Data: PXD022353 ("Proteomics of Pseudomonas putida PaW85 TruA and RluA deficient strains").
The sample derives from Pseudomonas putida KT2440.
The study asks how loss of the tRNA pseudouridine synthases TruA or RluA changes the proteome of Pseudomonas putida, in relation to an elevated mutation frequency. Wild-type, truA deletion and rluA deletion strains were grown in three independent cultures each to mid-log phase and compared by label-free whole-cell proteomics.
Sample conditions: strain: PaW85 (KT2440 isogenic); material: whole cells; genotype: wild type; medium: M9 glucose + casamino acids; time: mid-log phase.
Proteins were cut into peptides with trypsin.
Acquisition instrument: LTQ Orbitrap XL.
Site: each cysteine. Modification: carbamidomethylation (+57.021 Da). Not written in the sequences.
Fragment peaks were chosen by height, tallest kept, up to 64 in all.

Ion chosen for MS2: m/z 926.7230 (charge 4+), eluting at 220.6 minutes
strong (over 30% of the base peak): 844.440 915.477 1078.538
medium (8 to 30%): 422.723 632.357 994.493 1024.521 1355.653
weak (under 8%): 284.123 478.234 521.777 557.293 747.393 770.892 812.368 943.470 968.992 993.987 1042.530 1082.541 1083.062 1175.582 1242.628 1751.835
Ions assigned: 632.36 [y6] | 747.39 [y7 +D] | 844.44 [y8 +P] | 422.72 [y8++] | 915.48 [y9 +A] | 1078.54 [y10 +Y] | 1355.65 [y13 +GGY] | 1751.84 [y17] | 968.99 [y19++ +GK] | 1082.54 [y21++ +VQ] | 943.47 [b9] | 1042.53 [b10 +V] | 1242.63 [b12 +AE] | 812.37 [b8-H2O] | 1024.52 [b10-H2O] | 284.12 [int(PAD)]
Call: TLAENEATIVAELNAVQGKPADIGGYYAPDAELTAK (0.90)
Modified residues: none
Molecular formula: C163H259N41O57
Monoisotopic mass: 3702.8629 Da
Precursor error: +0.0 ppm
Bonds covered: 12 of 35
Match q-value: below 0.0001
Source protein: Isocitrate dehydrogenase [NADP] (idh, Q88FS1)